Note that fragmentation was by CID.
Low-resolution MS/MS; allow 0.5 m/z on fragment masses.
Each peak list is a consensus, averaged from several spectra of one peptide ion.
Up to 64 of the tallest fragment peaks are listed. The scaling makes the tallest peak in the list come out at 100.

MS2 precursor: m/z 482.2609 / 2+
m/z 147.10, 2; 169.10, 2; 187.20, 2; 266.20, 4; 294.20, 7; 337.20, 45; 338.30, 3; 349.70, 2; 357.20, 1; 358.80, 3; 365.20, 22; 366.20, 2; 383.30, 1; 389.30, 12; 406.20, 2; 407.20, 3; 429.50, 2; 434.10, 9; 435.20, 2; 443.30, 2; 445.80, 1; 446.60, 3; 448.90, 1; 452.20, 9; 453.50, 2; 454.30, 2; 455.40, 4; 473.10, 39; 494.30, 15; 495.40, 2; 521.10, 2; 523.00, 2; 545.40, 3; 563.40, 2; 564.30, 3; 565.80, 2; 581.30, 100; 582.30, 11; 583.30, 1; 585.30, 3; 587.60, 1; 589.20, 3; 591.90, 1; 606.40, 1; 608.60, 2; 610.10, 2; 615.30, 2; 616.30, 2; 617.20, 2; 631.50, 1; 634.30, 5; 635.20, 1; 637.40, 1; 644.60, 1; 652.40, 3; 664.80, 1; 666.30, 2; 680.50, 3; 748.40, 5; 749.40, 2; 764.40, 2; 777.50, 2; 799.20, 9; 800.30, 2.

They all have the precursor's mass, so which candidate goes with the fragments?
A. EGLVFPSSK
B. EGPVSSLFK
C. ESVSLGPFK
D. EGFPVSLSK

B, i.e. EGPVSSLFK.

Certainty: secure, 99%
Fragment annotation: y(1) = 147.10; b(2)-H2O = 169.10; b(3)-H2O = 266.20; y(2) = 294.20; b(4)-H2O = 365.20; b(4)-H2O isotope = 366.20; y(3)-H2O or y(7)^2+ = 389.30; y(3) = 407.20; b(5)-H2O = 452.20; precursor-H2O^2+ = 473.10; y(4) = 494.30; y(4) isotope = 495.40; y(5)-H2O = 563.40; y(5)-NH3 = 564.30; y(5) = 581.30; y(5) isotope = 582.30; b(7)-H2O = 652.40; y(6) = 680.50